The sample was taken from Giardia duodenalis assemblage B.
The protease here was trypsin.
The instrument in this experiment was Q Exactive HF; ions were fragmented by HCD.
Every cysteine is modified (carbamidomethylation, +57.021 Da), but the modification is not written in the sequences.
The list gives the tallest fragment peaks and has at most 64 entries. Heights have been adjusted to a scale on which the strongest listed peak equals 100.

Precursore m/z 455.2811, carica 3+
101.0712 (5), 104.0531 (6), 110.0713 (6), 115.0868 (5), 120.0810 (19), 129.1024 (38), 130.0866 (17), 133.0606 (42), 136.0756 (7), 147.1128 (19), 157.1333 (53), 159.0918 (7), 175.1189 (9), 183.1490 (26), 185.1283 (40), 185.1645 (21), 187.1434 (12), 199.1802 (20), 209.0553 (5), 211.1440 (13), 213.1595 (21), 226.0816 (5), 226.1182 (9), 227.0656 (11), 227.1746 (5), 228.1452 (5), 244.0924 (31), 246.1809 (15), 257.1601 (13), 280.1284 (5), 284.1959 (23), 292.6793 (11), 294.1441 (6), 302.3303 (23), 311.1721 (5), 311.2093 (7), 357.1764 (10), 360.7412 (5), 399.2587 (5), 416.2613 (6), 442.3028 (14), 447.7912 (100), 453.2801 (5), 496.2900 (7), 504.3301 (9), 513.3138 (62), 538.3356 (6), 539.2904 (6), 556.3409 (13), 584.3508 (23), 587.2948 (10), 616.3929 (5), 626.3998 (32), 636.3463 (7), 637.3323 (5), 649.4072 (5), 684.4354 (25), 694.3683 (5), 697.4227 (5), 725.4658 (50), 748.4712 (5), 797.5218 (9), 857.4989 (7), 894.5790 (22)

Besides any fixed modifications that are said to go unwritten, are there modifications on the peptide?
No reportable modification.

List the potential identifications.
DQLIPIKNPVVK
Estimated probability: 99%

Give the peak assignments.
101.0712 (immonium Q), 129.1024 (y1-H2O), 130.0866 (y1-NH3), 147.1128 (y1), 226.0816 (b2-H2O), 227.0656 (b2-NH3), 244.0924 (b2), 246.1809 (y2), 311.1721 (internal NPV), 357.1764 (b3), 399.2587 (y7(2+)), 442.3028 (y4), 447.7912 (y8(2+)), 453.2801 (internal PIKN), 504.3301 (y9(2+)), 556.3409 (y5), 616.3929 (y11-NH3(2+)), 684.4354 (y6), 797.5218 (y7), 894.5790 (y8)

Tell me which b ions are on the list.
b2 and b3.

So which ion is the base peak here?
Assignment for m/z 447.7912: y8(2+), i.e. the last 8 residues (PIKNPVVK), charge 2+.

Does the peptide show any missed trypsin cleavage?
The chain stayed uncut after K7, which makes 1.